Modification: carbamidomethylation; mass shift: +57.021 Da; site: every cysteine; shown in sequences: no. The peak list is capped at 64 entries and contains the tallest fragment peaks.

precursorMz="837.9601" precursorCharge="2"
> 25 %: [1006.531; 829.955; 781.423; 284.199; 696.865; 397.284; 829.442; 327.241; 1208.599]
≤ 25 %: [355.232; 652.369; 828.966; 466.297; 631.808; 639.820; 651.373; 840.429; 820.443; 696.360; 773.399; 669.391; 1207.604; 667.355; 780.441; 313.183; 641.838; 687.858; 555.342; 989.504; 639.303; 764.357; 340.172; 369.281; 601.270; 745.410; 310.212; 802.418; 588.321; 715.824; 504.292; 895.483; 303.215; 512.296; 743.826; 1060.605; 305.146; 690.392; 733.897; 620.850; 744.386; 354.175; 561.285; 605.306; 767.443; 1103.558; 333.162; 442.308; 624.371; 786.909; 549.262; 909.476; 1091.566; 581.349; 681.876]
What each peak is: b3 (284.199), y2 (303.215), int. GLLA (355.232), b4 (397.284), y4 (504.292), b6 (555.342), y11++ (639.820), b7-H2O (651.373), b7-NH3 (652.369), y5 (667.355), b7 (669.391), y12-NH3++ (687.858), y12++ (696.360), y13-NH3++ (744.386), y6 (780.441), y14++ (781.423), parent-H2O++ (828.966), parent-NH3++ (829.442), b9 (895.483), y7 (909.476), y8-NH3 (989.504), y8 (1006.531), y9-NH3 (1103.558), y10 (1207.604)
Call: IGLLASNPELYSNKR [0.99]
PTMs: none | Molecular formula: C74H123N21O23 | Precursor error: -2.6 ppm | Intensity explained: 49% | Cleavages seen: 11 of 14 | From protein: Probable alpha-L-glutamate ligase (rimK, A0A1G5DRW0) | Residues: 165-179 | Order not shown by the fragments: G2-L3, S12-N13, K14-R15

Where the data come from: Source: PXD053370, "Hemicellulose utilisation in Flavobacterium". Organism of origin: Flavobacterium sp. F52. Sample details: strain: DSM2064 (UW101); material: whole cells; medium: minimal A medium with xyloglucan. Proteins were proteolysed with trypsin. Mass spectrometer used: Orbitrap Fusion.